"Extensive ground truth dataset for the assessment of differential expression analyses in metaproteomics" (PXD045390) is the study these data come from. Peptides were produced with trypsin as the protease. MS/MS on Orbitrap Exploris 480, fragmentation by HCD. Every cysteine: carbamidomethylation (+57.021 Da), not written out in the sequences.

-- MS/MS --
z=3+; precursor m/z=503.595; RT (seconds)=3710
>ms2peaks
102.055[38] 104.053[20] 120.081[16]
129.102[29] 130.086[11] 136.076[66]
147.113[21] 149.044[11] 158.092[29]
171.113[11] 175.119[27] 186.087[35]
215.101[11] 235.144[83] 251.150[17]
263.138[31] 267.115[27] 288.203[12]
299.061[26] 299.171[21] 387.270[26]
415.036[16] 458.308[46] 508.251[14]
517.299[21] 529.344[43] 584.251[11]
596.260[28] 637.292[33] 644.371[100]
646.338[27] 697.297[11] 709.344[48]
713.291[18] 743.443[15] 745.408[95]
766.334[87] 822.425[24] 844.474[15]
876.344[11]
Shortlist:
  LHAADEEVDAAVIR (0.99)
PTMs: none | Molecular formula: C64H105N19O23 | Monoisotopic mass: 1507.7631 Da | Bonds covered: 10 of 13 | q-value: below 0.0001 | Residues whose order the peaks leave open: L1-H2, A3-D5
Interpreted peaks:
imm E: 102.055
y(1)-NH3: 158.092
y(1): 175.119
b(2): 251.150
y(2): 288.203
y(3): 387.270
y(4): 458.308
b(5): 508.251
y(5): 529.344
b(6): 637.292
y(6): 644.371
y(7): 743.443
b(7): 766.334